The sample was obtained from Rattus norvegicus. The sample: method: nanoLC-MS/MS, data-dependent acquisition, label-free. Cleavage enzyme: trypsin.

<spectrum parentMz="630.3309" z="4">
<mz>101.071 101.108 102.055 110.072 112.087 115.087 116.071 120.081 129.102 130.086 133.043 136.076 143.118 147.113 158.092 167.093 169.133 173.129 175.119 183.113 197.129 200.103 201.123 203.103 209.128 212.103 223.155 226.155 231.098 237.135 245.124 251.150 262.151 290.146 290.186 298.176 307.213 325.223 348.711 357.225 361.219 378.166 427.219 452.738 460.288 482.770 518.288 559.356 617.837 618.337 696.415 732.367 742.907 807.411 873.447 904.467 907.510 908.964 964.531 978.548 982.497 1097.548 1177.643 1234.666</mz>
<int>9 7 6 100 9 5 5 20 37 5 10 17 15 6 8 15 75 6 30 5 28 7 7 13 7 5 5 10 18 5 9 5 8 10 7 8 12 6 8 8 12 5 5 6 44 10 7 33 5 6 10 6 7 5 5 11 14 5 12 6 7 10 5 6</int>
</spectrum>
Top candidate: no peptide assigned
Measured neutral mass: 2517.294 Da